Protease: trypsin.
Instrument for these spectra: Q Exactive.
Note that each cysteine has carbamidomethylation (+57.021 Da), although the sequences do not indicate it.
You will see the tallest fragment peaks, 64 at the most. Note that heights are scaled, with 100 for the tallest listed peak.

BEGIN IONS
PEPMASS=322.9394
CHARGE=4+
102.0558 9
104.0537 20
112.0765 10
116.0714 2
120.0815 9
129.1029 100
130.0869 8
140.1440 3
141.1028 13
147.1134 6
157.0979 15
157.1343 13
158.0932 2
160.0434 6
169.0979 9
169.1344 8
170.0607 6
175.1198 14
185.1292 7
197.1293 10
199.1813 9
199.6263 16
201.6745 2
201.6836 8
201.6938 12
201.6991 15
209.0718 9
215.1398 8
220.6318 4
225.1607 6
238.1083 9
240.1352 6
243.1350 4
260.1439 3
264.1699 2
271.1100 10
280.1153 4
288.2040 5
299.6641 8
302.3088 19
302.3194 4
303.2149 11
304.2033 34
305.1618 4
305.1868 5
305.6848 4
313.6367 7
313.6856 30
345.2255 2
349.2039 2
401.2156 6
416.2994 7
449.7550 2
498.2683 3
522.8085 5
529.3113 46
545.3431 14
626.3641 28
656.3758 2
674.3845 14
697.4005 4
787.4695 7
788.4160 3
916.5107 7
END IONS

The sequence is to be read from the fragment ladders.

Precursor m/z = 322.9394, charge = 4+, neutral mass = 1287.728 Da.

y ladder (C-terminus first), start = water + proton (19.018):
y1 147.1134: +128.0956 = K
y2 303.2149: +156.1015 = R
y3 416.2994: +113.0845 = L/I
y4 545.3431: +129.0437 = E
y5 674.3845: +129.0414 = E
y6 787.4695: +113.0850 = L/I
y7 916.5107: +129.0412 = E
Delta (MH+ - last y): 372.23 = a gap of unknown composition

Together the steps give <gap 372.23>ELEELRK, with each open stretch written as its mass. Leu and Ile weigh the same, so both are written L.

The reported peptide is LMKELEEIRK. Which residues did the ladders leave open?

372.23 = LMK (calculated 372.220)
The peptide's calculated mass is 1287.722 Da.

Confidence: 99%
Labelled peaks: 102.0558 = imm E | 104.0537 = imm M | 129.1029 = y1-H2O | 130.0869 = y1-NH3 | 147.1134 = y1 | 264.1699 = y4-H2O++ | 303.2149 = y2 | 416.2994 = y3 | 449.7550 = y7-H2O++ | 522.8085 = y8++ | 545.3431 = y4 | 656.3758 = y5-H2O | 674.3845 = y5 | 787.4695 = y6 | 916.5107 = y7